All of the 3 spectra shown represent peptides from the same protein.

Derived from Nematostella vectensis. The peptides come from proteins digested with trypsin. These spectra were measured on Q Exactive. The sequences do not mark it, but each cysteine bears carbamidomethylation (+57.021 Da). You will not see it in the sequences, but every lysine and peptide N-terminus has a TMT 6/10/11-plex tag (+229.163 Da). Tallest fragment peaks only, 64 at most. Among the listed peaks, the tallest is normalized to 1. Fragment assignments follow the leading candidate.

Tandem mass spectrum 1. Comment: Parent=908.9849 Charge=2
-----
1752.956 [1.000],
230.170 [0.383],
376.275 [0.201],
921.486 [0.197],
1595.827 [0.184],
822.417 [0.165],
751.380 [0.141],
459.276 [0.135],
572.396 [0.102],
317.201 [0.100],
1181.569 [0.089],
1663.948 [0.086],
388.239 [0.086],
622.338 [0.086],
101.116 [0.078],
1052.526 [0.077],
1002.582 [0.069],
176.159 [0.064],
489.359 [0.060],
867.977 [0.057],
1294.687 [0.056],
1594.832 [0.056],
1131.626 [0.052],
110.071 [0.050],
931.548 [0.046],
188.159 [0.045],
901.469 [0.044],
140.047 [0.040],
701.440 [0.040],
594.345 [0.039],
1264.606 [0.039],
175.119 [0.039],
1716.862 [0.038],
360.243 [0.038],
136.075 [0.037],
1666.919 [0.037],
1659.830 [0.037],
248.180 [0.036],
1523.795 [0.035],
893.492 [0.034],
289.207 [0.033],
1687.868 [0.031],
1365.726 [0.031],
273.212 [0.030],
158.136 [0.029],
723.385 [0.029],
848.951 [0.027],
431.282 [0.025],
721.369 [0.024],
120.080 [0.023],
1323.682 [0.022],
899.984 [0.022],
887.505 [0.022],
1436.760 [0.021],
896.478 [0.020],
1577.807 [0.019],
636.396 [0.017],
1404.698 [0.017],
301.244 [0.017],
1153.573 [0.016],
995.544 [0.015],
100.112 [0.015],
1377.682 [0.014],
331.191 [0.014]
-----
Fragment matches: [(376.275, "y1 +K"), (489.359, "y2 +I"), (636.396, "y3 +M(ox)"), (896.478, "y5 +ME"), (995.544, "y6 +V"), (317.201, "b1 +S"), (388.239, "b2 +A"), (459.276, "b3 +A"), (622.338, "b4 +Y"), (751.380, "b5 +E"), (822.417, "b6 +A"), (921.486, "b7 +V"), (1052.526, "b8 +M"), (1181.569, "b9 +E"), (572.396, "y3-64"), (701.440, "y4-64"), (931.548, "y6-64"), (1002.582, "y7-64"), (1131.626, "y8-64"), (1294.687, "y9-64"), (1365.726, "y10-64"), (1436.760, "y11-64"), (1264.606, "b10-64"), (1377.682, "b11-64"), (289.207, "a1"), (360.243, "a2"), (431.282, "a3"), (594.345, "a4"), (723.385, "a5"), (893.492, "a7"), (1153.573, "a9"), (899.984, "prec-18(2+)"), (136.075, "imm(Y)"), (230.170, "cleaved tag")]
Potential peptides:
1) SAAYEAVMEM(ox)IK [0.99]

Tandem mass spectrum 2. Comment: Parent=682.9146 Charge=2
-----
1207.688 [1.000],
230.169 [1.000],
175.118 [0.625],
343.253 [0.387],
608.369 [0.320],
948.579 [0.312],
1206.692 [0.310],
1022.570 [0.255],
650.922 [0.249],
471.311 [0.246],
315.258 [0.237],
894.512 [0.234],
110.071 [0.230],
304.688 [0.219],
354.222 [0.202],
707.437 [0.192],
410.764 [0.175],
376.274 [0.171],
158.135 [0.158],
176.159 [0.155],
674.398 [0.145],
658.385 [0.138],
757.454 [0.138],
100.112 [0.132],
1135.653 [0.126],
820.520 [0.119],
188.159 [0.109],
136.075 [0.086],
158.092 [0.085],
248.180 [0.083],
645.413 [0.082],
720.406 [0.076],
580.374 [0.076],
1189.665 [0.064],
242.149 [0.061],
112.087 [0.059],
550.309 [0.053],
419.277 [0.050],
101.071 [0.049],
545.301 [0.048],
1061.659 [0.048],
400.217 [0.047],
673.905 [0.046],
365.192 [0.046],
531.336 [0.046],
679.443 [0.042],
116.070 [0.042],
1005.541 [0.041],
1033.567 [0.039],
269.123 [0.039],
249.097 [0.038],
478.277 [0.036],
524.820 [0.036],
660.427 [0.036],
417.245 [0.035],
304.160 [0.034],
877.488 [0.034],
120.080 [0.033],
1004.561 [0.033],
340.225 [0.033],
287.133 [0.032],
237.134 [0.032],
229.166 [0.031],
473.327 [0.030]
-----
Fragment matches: [(175.118, "y1 +R"), (304.160, "y2 +E"), (417.245, "y3 +L"), (545.301, "y4 +Q"), (658.385, "y5 +L"), (757.454, "y6 +V"), (894.512, "y7 +H"), (1022.570, "y8 +Q"), (343.253, "b1 +L"), (471.311, "b2 +Q"), (608.369, "b3 +H"), (707.437, "b4 +V"), (354.222, "b4(2+)"), (820.520, "b5 +L"), (410.764, "b5(2+)"), (948.579, "b6 +Q"), (1061.659, "b7 +L"), (531.336, "b7(2+)"), (158.092, "y1-17"), (287.133, "y2-17"), (400.217, "y3-17"), (877.488, "y7-17"), (1004.561, "y8-18"), (1005.541, "y8-17"), (315.258, "a1"), (580.374, "a3"), (679.443, "a4"), (673.905, "prec-18(2+)"), (674.398, "prec-17(2+)"), (237.134, "internal-HV"), (242.149, "internal-LQ"), (365.192, "internal-QHV"), (478.277, "internal-QHVL"), (101.071, "imm(Q)"), (110.071, "imm(H)"), (112.087, "imm(R-17)"), (230.169, "cleaved tag")]
Potential peptides:
1) LQHVLQLER [0.99]

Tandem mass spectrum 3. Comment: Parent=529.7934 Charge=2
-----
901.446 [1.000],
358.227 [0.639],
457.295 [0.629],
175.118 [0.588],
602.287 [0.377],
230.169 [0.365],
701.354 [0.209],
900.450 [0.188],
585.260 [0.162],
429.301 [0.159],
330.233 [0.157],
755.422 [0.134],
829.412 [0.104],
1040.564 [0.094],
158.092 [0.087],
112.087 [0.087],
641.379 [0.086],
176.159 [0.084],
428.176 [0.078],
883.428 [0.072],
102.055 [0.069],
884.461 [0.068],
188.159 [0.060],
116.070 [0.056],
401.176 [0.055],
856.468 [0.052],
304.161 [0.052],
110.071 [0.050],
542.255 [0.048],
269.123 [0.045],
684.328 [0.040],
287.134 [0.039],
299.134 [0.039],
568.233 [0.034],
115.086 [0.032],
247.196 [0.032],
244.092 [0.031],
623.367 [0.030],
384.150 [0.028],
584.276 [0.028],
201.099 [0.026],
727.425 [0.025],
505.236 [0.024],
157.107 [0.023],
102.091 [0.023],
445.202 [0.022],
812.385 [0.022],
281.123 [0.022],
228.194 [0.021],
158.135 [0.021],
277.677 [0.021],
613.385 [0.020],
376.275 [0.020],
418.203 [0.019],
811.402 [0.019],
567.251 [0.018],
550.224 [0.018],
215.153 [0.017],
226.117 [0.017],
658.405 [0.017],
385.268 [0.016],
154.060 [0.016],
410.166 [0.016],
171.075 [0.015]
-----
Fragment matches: [(175.118, "y1 +R"), (304.161, "y2 +E"), (418.203, "y3 +N"), (505.236, "y4 +S"), (602.287, "y5 +P"), (701.354, "y6 +V"), (358.227, "b1 +Q"), (457.295, "b2 +V"), (641.379, "b4 +PS"), (755.422, "b5 +N"), (884.461, "b6 +E"), (157.107, "y1-18"), (158.092, "y1-17"), (287.134, "y2-17"), (401.176, "y3-17"), (584.276, "y5-18"), (585.260, "y5-17"), (684.328, "y6-17"), (623.367, "b4-18"), (330.233, "a1"), (429.301, "a2"), (613.385, "a4"), (727.425, "a5"), (856.468, "a6"), (244.092, "internal-NE"), (281.123, "internal-PSN-18"), (299.134, "internal-PSN"), (428.176, "internal-PSNE"), (102.055, "imm(E)"), (112.087, "imm(R-17)"), (230.169, "cleaved tag")]
Potential peptides:
1) QVPSNER [0.99]

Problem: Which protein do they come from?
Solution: Importin N-terminal domain-containing protein (NEMVEDRAFT_v1g182805, A7RWP4).

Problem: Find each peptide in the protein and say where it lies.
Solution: SAAYEAVMEMIK (525-536), LQHVLQLER (557-565), QVPSNER (566-572).

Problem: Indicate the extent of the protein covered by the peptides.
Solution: 3% of the sequence (28 out of 875 residues).